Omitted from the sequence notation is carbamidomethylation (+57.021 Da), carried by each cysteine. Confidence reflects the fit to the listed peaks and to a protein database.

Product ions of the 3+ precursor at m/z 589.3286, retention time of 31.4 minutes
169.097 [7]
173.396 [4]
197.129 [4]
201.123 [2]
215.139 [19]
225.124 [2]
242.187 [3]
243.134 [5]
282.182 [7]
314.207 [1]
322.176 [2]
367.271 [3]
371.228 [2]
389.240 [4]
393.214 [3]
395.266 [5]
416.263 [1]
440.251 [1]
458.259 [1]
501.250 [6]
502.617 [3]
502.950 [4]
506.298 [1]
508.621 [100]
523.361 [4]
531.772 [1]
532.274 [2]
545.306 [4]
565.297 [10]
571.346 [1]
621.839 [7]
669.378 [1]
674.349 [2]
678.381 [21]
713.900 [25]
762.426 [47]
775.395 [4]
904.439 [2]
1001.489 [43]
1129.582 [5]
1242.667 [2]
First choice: ELPALLKPETEEQLR
Assignment confidence: 0.99
Explained intensity: 91%; Bonds covered: 11 of 14; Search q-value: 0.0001; From protein: D-alanine--D-alanine ligase (ddl, A0A0D8FRK4); Location: 263-277; Species: Ferrimicrobium acidiphilum; Measured neutral mass: 1764.964 Da; Residues the ladder does not order: E1-L2, Q13-R15
Peak annotations:
169.097 [7] <internal PA>
173.396 [4] <n/a>
197.129 [4] <n/a>
201.123 [2] <n/a>
215.139 [19] <a(2)>
225.124 [2] <b(2)-H2O>
242.187 [3] <internal LK>
243.134 [5] <b(2)>
282.182 [7] <internal LPA>
314.207 [1] <n/a>
322.176 [2] <b(3)-H2O>
367.271 [3] <n/a>
371.228 [2] <n/a>
389.240 [4] <n/a>
393.214 [3] <b(4)-H2O>
395.266 [5] <internal LPAL>
416.263 [1] <y(3)>
440.251 [1] <n/a>
458.259 [1] <n/a>
501.250 [6] <y(8)²⁺>
502.617 [3] <n/a>
502.950 [4] <n/a>
506.298 [1] <b(5)-H2O>
508.621 [100] <y(13)³⁺>
523.361 [4] <internal PALLK>
531.772 [1] <n/a>
532.274 [2] <n/a>
545.306 [4] <y(4)>
565.297 [10] <y(9)²⁺>
571.346 [1] <n/a>
621.839 [7] <y(10)²⁺>
669.378 [1] <y(11)-H2O²⁺>
674.349 [2] <y(5)>
678.381 [21] <y(11)²⁺>
713.900 [25] <y(12)²⁺>
762.426 [47] <y(13)²⁺>
775.395 [4] <y(6)>
904.439 [2] <y(7)>
1001.489 [43] <y(8)>
1129.582 [5] <y(9)>
1242.667 [2] <y(10)>

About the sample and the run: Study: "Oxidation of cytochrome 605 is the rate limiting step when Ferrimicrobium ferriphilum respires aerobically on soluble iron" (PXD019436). Species sampled: Ferrimicrobium acidiphilum DSM 19497. Sample details: run type: fraction series; strain: DSM 19497; material: cells; fraction: basic reverse phase fraction 08. The protease here was trypsin. Instrument: Orbitrap Fusion, HCD.